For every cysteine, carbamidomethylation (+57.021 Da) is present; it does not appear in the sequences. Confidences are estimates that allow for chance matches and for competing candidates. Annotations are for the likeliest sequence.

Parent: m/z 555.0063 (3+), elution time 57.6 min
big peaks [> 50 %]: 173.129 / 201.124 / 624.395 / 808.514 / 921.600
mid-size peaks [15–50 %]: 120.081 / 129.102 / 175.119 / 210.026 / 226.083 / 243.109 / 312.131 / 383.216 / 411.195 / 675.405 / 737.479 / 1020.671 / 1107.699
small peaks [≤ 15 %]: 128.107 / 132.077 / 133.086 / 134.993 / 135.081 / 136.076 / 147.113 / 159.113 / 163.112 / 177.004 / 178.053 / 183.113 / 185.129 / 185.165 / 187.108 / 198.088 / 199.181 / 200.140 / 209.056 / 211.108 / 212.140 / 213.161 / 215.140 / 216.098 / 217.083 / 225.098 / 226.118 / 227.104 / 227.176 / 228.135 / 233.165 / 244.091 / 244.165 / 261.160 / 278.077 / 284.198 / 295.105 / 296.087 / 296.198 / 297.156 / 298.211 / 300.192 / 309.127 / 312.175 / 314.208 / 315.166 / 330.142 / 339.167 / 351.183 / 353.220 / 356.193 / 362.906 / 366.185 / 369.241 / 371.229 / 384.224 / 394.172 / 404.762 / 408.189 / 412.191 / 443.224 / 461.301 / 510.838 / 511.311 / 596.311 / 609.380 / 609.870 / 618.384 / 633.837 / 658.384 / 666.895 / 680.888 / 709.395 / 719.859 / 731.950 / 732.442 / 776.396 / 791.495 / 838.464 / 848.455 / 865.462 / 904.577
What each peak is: y1 at 175.12, y2 at 312.18, y3 at 383.22, y4 at 511.31, y5 at 624.40, y6 at 737.48, y6^2 at 369.24, y7 at 808.51, y7^2 at 404.76, y8 at 921.60, y8^2 at 461.30, y9 at 1020.67, y9^2 at 510.84, y10 at 1107.70, y11^2 at 618.38, y12^2 at 675.41, y13^2 at 731.95, b2 at 201.12, b3 at 314.21, y3-NH3 at 366.19, y7-NH3 at 791.50, y8-NH3 at 904.58, y11-H2O^2 at 609.38, y11-NH3^2 at 609.87, y12-NH3^2 at 666.90, b2-H2O at 183.11, b3-H2O at 296.20, b8-NH3 at 838.46, a2 at 173.13, SV-CO internal at 159.11, IA internal at 185.13, VI-CO internal at 185.17, SV internal at 187.11, QS-H2O internal at 198.09, LI-CO internal at 199.18, KA internal at 200.14, VI internal at 213.16, QS internal at 216.10, LI internal at 227.18, IN internal at 228.14, NQ internal at 243.11, VIA internal at 284.20, QSV-H2O internal at 297.16, IAI internal at 298.21, SVI internal at 300.19, NQS-H2O internal at 312.13, QSV internal at 315.17, NQS internal at 330.14, INQ internal at 356.19, SVIA internal at 371.23, INQS internal at 443.22
Peptide candidates:
  SLINQSVIAILKAHR, probability 0.99
Mods: none
Molecular formula: C74H131N23O20
Calculated monoisotopic mass: 1661.9941 Da
Error: +1.8 ppm
Bonds covered: 13 of 14
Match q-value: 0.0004
Neutral mass: 1661.997 Da
Order not shown by the fragments: S1-L2

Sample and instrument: The proteins had been digested by trypsin. Acquired on Q Exactive HF with HCD.